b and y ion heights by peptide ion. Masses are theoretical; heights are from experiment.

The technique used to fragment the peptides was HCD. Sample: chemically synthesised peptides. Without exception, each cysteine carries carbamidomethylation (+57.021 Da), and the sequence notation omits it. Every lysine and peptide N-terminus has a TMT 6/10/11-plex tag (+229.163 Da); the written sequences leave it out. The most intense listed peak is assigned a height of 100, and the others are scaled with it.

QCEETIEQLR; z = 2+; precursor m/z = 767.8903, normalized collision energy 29
175.119 : 89 = y1+, 288.203 : 8 = y2+, 358.229 : 70 = b1+,
416.262 : 67 = y3+, 518.259 : 13 = b2+, 647.302 : 35 = b3+,
776.345 : 59 = b4+, 877.392 : 42 = b5+, 888.479 : 36 = y7+,
990.476 : 62 = b6+, 1017.521 : 10 = y8+, 1119.519 : 100 = b7+,
1177.552 : 87 = y9+, 1247.578 : 39 = b8+, 1360.662 : 59 = b9+

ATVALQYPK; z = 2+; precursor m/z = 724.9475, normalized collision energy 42
301.207 : 41 = b1+, 376.276 : 29 = y1+, 402.255 : 50 = b2+,
473.328 : 100 = y2+, 501.323 : 36 = b3+, 572.361 : 50 = b4+,
636.392 : 12 = y3+, 685.445 : 22 = b5+, 764.450 : 3 = y4+,
813.503 : 19 = b6+, 877.534 : 3 = y5+, 948.572 : 4 = y6+,
976.567 : 4 = b7+

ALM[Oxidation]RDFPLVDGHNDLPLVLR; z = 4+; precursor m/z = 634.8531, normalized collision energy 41
175.119 : 33 = y1+, 288.203 : 6 = y2+, 299.208 : 6 = y5++,
301.207 : 6 = b1+, 359.218 : 1 = b4++, 387.271 : 14 = y3+,
414.291 : 6 = b2+, 416.731 : 7 = b5++, 490.265 : 12 = b6++,
500.355 : 14 = y4+, 533.283 : 2 = b12+++, 538.814 : 8 = y9++,
571.298 : 3 = b13+++, 595.334 : 12 = b8++, 597.408 : 100 = y5+,
609.640 : 12 = b14+++, 644.868 : 3 = b9++, 702.381 : 15 = b10++,
710.492 : 35 = y6+, 730.892 : 16 = b11++, 825.519 : 16 = y7+,
939.562 : 18 = y8+, 1248.670 : 2 = y11+

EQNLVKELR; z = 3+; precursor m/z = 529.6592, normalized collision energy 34
175.119 : 28 = y1+, 288.203 : 67 = y2+, 359.213 : 6 = b1+,
487.271 : 4 = b2+, 493.832 : 2 = y6++, 550.853 : 2 = y7++,
585.866 : 19 = b6++, 601.314 : 13 = b3+, 614.882 : 9 = y8++,
650.387 : 100 = b7++, 706.929 : 20 = b8++, 714.398 : 6 = b4+,
813.467 : 2 = b5+

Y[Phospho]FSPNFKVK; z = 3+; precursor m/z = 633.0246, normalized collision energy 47
376.276 : 100 = y1+, 416.805 : 6 = y3++, 473.200 : 81 = b1+,
475.344 : 54 = y2+, 490.339 : 8 = y4++, 547.360 : 3 = y5++,
595.887 : 23 = y6++, 620.268 : 29 = b2+, 639.403 : 7 = y7++,
707.300 : 23 = b3+, 711.865 : 4 = b7++, 832.602 : 4 = y3+,
918.396 : 13 = b5+, 979.670 : 3 = y4+, 1065.464 : 5 = b6+,
1190.766 : 4 = y6+

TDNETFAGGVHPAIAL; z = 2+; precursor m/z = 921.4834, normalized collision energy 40
132.102 : 3 = y1+, 203.139 : 7 = y2+, 331.218 : 11 = b1+,
446.245 : 47 = b2+, 484.313 : 4 = y5+, 560.288 : 24 = b3+,
679.831 : 10 = b11++, 689.330 : 38 = b4+, 728.357 : 4 = b12++,
790.378 : 43 = b5+, 937.446 : 31 = b6+, 1008.484 : 27 = b7+,
1065.505 : 24 = b8+, 1122.526 : 100 = b9+, 1221.595 : 36 = b10+